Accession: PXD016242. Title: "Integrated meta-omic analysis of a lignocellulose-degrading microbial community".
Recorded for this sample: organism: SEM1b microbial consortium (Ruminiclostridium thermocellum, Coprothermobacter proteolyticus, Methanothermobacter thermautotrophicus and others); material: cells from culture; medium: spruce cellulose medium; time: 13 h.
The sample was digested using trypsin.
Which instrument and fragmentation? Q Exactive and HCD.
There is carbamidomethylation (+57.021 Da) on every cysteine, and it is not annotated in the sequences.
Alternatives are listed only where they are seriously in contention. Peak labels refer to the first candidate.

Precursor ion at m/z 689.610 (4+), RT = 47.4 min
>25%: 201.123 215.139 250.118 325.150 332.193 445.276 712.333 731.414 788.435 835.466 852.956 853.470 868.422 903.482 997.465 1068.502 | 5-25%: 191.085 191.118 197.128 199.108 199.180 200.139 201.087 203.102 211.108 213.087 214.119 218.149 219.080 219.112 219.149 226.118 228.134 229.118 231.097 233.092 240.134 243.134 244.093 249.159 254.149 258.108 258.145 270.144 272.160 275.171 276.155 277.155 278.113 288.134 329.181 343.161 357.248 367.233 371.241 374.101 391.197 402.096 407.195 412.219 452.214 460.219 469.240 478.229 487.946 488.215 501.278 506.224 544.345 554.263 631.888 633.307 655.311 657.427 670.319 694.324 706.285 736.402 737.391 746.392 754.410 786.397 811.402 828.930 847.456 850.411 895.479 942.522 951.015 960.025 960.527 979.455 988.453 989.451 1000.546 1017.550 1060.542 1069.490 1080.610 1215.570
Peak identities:
218.149 → y2
275.171 → y3
332.193 → y4
445.276 → y5
544.345 → y6
657.427 → y7
1080.610 → y10
731.414 → y13++
487.946 → y13+++
788.435 → y14++
852.956 → y15++
903.482 → y16++
960.025 → y17++
229.118 → b2
343.161 → b3
506.224 → b4
200.139 → y2-H2O
258.145 → y3-NH3
951.015 → y17-H2O++
1060.542 → y19-NH3++
211.108 → b2-H2O
325.150 → b3-H2O
488.215 → b4-H2O
201.123 → a2
478.229 → a4
228.134 → internal LGG
391.197 → internal NYL
960.527 → y17++ iso1
Top candidate: EVNYLSMLTENPQRPYYLVLGGAK
Confidence: almost certain
Mods: none; Elemental formula: C125H195N31O37S; Cleavages seen: 15 of 23; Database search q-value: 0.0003; Species: Coprothermobacter proteolyticus; Neutral mass: 2754.411 Da